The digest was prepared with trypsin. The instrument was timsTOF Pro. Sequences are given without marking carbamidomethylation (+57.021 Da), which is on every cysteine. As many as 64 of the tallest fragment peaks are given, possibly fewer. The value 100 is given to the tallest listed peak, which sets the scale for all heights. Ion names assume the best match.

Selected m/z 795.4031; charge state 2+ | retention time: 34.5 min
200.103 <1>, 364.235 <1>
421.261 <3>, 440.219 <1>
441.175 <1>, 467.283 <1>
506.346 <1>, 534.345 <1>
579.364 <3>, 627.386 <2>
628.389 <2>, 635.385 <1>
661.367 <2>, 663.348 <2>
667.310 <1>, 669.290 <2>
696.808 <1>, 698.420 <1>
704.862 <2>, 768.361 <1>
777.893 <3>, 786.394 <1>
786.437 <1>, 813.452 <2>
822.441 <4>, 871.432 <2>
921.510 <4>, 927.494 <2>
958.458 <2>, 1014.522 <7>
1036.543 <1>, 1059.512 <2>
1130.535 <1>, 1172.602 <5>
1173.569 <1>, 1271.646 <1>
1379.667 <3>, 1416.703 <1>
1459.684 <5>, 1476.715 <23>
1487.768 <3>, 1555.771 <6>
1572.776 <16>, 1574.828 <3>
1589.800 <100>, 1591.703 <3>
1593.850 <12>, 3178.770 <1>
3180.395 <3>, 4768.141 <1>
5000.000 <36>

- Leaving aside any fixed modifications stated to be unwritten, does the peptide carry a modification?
  No, none to report.

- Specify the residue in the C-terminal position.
  Arginine, R.

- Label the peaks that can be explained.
  1589.800 p | 1476.715 y12 | 1459.684 y12-NH3 | 921.510 y7 | 822.441 y6 | 1379.667 y11 | 579.364 y4 | 669.290 b6 | 440.219 b4 | 1036.543 y8 | 786.394 p-H2O++ | 768.361 b7

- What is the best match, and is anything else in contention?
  {"LPNDNDVNEIYKR": "99%"}